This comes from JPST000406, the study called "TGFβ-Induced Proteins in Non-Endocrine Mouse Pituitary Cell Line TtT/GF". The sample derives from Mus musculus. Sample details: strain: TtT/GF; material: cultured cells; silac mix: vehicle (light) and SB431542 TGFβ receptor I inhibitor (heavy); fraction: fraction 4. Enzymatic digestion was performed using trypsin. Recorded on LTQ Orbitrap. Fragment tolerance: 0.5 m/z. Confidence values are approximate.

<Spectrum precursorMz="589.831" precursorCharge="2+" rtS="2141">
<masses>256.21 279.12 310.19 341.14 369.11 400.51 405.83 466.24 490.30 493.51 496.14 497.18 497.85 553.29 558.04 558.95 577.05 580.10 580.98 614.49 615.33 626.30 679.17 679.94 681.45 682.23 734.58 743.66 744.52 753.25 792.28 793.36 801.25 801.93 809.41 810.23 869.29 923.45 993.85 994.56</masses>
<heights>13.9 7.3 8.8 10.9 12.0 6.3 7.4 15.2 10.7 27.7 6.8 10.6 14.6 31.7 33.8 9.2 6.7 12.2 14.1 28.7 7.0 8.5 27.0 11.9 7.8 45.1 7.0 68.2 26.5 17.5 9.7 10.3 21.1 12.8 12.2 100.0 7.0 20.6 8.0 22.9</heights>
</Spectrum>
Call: LAAIQESGVER(+6) - 99%
Formula: C43[13C]6H85N15O18 | Protein match: Proteasome subunit beta type-6 (Psmb6, Q60692) | Residues: 209-219 | Neutral mass: 1177.647 Da | Order taken from the database: L1-A2, G8-V9, E10-R11
Fragment annotation:
  256.21 b3+
  310.19 y2+
  341.14 a4+
  369.11 b4+
  405.83 y7++
  466.24 y4+
  497.18 b5+
  497.85 y9++
  553.29 y5+
  580.98 prec-H2O++
  626.30 b6+
  682.23 y6+
  753.25 b8-NH3+
  792.28 y7-H2O+
  793.36 y7-NH3+
  810.23 y7+
  869.29 b9+
  923.45 y8+
  994.56 y9+